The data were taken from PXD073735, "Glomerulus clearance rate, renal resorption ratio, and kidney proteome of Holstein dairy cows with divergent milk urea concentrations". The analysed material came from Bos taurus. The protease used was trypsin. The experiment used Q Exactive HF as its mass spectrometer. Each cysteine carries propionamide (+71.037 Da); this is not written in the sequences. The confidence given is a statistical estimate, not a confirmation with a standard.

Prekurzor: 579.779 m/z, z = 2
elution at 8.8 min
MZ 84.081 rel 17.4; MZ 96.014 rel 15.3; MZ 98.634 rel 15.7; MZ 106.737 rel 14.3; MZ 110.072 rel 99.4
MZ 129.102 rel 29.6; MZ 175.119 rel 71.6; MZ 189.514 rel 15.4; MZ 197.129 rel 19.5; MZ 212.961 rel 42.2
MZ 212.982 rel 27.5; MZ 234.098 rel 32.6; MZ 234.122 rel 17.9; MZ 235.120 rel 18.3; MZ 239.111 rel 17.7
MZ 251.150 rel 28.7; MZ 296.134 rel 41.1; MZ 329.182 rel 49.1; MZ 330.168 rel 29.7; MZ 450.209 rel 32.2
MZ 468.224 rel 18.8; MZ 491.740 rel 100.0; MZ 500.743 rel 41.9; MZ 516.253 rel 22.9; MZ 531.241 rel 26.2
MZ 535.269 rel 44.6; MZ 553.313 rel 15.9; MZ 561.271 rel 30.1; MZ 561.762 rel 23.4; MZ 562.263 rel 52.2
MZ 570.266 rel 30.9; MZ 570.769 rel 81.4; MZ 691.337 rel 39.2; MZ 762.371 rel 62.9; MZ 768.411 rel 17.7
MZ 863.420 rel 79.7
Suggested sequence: GTHTAISSNDR
Certainty: 99%
Modifications: none
Explained intensity: 52%
Protein match: Aminopeptidase (ERAP1, A0AAA9S835)
Residues: 637-647
Species: Bos taurus
Fragment assignments: 175.119: y1, 691.337: y6, 762.371: y7, 863.420: y8, 500.743: y9++, 296.134: b3, 468.224: b5, 491.740: y9-H2O++, 450.209: b5-H2O, 570.769: p-H2O++, 239.111: TH internal, 110.072: H immonium